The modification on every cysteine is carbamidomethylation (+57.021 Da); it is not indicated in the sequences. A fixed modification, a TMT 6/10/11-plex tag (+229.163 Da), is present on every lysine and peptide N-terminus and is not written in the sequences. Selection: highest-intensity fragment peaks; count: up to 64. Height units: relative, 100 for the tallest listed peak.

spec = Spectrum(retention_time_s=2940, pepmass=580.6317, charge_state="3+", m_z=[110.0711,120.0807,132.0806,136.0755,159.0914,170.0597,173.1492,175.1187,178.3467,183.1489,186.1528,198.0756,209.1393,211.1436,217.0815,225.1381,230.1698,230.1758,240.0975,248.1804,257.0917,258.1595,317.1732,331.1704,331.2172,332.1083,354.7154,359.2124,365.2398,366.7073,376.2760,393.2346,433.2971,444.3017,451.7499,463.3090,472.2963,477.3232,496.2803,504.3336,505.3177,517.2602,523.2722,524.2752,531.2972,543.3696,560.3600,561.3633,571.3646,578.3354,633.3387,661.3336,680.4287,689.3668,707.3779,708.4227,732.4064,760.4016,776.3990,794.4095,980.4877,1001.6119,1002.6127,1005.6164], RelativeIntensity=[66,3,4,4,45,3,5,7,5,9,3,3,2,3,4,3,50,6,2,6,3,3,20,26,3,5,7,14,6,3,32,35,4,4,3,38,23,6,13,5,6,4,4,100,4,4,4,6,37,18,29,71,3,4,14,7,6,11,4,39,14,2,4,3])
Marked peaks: H immonium = 110.0711, Y immonium = 136.0755, W immonium = 159.0914, int SE = 217.0815, intact tag = 230.1698, b3++ = 331.1704, int SED = 332.1083, a1 = 365.2398, y1 = 376.2760, b1 = 393.2346, y2 = 463.3090, a2 = 496.2803, b6++ = 517.2602, b2 = 524.2752, y3 = 578.3354, a3 = 633.3387, b3 = 661.3336, y4-H2O = 689.3668, y4 = 707.3779, a4 = 732.4064, b4 = 760.4016, y5-H2O = 776.3990, y5 = 794.4095, y6 = 980.4877
Interpretation: YMHVWSEDSK (confidence 0.99)
Elemental formula: C73[13C]8H120N16[15N]2O22S
Intensity explained: 72%
Bond coverage: 9 of 9
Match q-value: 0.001
Residues the ladder does not order: none

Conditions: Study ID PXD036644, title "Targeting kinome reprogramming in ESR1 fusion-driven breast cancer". Organisms in this study: Homo sapiens and Mus musculus. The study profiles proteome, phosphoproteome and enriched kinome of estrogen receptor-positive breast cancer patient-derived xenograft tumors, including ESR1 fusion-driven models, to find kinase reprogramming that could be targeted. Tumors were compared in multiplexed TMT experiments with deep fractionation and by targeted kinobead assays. Sample details: material: patient-derived xenograft tumor; clinical group: ER-positive breast cancer; fraction: 04. Digested with trypsin. The fragmentation method was HCD, and the measurements were made on LTQ Orbitrap.